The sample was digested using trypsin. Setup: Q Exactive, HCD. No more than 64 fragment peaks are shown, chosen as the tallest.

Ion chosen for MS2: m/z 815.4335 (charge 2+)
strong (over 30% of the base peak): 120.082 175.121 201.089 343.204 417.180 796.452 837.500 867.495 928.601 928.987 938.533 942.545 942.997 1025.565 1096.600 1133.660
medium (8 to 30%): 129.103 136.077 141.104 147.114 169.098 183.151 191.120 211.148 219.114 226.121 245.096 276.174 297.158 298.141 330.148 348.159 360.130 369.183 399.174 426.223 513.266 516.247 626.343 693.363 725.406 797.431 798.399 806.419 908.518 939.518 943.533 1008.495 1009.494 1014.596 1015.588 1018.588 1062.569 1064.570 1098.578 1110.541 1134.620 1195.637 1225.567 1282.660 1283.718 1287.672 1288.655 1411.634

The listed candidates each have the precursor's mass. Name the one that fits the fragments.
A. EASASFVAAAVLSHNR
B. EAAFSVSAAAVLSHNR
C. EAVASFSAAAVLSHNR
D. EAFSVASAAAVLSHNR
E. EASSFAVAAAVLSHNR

Answer: D
The counts of b and y ions that match are 8 for A, 9 for B, 9 for C, 12 for D and 8 for E.

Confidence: high
Peak identities: 1096.600 [y11], 120.082 [F immonium], 1025.565 [y10], 867.495 [y8], 417.180 [b4-18], 796.452 [y7], 175.121 [y1], 201.089 [b2], 938.533 [y9], 513.266 [y4], 626.343 [y5], 725.406 [y6], 806.419 [precursor-18^2], 1195.637 [y12], 516.247 [b5-18], 426.223 [y3], 330.148 [b3-18], 348.159 [b3]